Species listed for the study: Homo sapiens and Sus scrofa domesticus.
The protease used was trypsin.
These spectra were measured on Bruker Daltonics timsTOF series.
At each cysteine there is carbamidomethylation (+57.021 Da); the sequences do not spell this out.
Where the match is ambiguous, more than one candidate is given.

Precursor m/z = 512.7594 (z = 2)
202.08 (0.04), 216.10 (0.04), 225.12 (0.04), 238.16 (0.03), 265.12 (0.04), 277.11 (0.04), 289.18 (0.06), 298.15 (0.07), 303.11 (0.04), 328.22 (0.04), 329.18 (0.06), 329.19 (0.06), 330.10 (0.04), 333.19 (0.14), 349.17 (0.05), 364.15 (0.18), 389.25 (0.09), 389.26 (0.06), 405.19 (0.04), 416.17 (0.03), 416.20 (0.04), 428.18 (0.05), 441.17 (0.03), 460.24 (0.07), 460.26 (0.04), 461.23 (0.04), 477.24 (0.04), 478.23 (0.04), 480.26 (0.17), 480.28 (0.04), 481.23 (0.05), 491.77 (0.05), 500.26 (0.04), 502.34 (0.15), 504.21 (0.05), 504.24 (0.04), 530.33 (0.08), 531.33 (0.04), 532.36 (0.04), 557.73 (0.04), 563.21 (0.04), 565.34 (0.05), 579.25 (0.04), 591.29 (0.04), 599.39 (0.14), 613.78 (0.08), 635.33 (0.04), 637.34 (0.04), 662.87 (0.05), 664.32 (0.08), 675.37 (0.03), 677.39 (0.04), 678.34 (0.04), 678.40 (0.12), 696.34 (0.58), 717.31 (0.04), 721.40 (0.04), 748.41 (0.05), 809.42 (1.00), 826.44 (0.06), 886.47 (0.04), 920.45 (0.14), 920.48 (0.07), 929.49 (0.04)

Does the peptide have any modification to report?
Modifications to report: none.

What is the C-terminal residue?
Lysine [K].

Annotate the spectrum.
y2 +WK (333.19); y3 +F (480.26); y5 +SE (696.34); y6 +L (809.42); b2 +SQ (216.10); b3 +L (329.18); y4-H2O (591.29); y5-H2O (678.34); y7-NH3 (920.45); y7-H2O^2 (460.24); precursor-NH3^2 (504.24); internal SEF (364.15)

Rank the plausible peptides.
  SQLSEFWK (0.90)

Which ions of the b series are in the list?
b2 and b3.